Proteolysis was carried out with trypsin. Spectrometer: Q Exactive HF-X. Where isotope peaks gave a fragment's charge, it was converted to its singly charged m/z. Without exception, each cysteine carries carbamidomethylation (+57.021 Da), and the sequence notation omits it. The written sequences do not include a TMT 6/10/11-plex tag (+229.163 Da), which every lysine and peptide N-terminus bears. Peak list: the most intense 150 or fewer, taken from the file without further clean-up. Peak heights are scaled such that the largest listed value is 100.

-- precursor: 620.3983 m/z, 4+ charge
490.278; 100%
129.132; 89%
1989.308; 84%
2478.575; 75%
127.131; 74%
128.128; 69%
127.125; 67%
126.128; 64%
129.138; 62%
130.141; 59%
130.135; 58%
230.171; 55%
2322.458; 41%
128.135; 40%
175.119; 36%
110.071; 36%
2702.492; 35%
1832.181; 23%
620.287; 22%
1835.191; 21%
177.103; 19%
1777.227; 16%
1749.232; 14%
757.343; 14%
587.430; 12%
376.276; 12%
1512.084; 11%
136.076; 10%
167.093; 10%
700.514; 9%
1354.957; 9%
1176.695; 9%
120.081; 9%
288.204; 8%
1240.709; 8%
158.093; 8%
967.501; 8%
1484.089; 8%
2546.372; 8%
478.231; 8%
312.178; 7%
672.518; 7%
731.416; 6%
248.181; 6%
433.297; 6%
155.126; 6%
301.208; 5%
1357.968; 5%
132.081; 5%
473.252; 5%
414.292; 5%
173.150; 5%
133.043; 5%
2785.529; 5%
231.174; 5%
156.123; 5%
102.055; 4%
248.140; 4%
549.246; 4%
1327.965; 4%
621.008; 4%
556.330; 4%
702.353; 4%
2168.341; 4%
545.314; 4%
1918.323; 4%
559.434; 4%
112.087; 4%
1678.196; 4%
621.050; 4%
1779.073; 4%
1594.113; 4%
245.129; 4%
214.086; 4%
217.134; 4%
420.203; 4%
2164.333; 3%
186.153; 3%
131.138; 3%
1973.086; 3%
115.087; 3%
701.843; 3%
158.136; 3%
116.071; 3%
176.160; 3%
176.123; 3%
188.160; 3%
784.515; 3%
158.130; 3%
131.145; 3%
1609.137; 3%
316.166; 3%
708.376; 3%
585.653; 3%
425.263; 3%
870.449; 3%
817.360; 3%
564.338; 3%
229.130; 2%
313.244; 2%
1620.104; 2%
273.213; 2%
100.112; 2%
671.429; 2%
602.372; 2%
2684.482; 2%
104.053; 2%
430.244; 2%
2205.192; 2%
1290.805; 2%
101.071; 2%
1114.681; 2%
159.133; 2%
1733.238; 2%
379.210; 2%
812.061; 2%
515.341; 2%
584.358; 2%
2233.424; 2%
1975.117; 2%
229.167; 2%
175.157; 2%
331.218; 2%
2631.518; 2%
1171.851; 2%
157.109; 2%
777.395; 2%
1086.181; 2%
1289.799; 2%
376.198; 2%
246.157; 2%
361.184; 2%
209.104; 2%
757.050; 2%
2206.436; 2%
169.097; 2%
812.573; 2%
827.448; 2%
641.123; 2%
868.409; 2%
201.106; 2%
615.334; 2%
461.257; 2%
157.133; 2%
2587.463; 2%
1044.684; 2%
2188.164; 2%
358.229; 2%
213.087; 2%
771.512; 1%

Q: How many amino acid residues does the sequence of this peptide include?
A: 14 amino acid residues.

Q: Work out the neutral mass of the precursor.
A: 2477.564 Da, which is the difference m/z − 1.00728 multiplied by 4.

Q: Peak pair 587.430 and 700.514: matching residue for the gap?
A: The gap is 113.084, which matches leucine or isoleucine (L/I), residue mass 113.084.

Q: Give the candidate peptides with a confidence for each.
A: KIPKKPPAPDPFAR
How sure: near certain

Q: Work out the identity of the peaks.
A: 112.087 -> R-NH3 immonium, 120.081 -> F immonium, 126.128 -> reporter, 127.125 -> reporter, 127.131 -> reporter, 128.128 -> reporter, 128.135 -> reporter, 129.132 -> reporter, 129.138 -> reporter, 130.135 -> reporter, 130.141 -> reporter, 131.138 -> reporter, 131.145 -> reporter, 157.109 -> y1-H2O, 158.093 -> y1-NH3, 175.119 -> y1, 176.123 -> y1 13C, 229.130 -> y2-NH3, 230.171 -> whole tag, 231.174 -> whole tag 13C, 246.157 -> y2, 316.166 -> internal PFA, 376.198 -> y3-NH3, 473.252 -> y4-NH3, 478.231 -> internal PPAPD, 490.278 -> y4, 559.434 -> a1, 587.430 -> b1, 672.518 -> a2, 700.514 -> b2, 702.353 -> y6, 812.573 -> internal PKK, 870.449 -> y8, 967.501 -> y9, 1484.089 -> a5, 1512.084 -> b5, 1609.137 -> b6, 1749.232 -> a8, 1777.227 -> b8, 1779.073 -> y12, 1989.308 -> b10, 2233.424 -> b12, 2478.575 -> precursor

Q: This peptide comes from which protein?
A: Rho-associated protein kinase 2 (ROCK2, O75116), residues 1347 to 1360.

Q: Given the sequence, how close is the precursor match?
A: The calculated value is m/z 620.3987, and the resulting error is -0.7 ppm.

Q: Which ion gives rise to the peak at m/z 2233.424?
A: At m/z 2233.424 the ion is b12, which denotes the first 12 residues (KIPKKPPAPDPF), charge 1+.

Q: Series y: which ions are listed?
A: y1, y2, y4, y6, y8, y9 and y12.